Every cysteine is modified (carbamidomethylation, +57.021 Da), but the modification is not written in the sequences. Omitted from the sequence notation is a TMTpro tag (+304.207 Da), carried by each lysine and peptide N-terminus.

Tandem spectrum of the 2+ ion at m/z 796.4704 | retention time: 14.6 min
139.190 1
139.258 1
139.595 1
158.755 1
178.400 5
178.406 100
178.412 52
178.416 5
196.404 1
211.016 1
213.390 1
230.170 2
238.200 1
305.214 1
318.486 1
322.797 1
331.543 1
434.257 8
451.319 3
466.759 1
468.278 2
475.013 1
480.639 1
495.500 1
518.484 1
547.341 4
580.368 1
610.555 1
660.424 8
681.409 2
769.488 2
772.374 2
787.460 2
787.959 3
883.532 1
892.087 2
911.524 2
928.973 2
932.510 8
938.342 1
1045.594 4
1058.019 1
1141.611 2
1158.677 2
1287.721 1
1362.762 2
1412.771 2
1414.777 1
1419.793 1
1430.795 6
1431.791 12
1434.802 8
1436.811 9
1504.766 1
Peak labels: cleaved tag = 305.214 | b1 = 434.257 | y1 = 451.319 | y5 2+ = 466.759 | b2 = 547.341 | y2 = 580.368 | b3 = 660.424 | y3 = 681.409 | prec-H2O 2+ = 787.460 | prec-NH3 2+ = 787.959 | a5 = 883.532 | b5 = 911.524 | y5 = 932.510 | y6 = 1045.594 | b7 = 1141.611 | y7 = 1158.677
Rank 1: EILHNTEK (99%)
Elemental formula: C58[13C]14H120N14[15N]4O21
Matched intensity: 18%
Backbone bonds with an ion: 6 of 7
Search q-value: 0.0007
From protein: Leucine-rich repeat flightless-interacting protein 1 (LRRFIP1, Q32MZ4)
Residues: 316-323
Observed mass: 1590.926 Da

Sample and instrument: Species of origin: Homo sapiens. Recorded for this sample: strain: HCT116; material: cell lysate; extract: soluble fraction after 48-58 °C heat gradient; multiplexed treatments: water control, O-acetyl-ADP-ribose, ADP-ribose, nicotinamide, NAD, AMP (1 mM each). enzyme=trypsin. Which instrument and fragmentation? Orbitrap Fusion Lumos and HCD.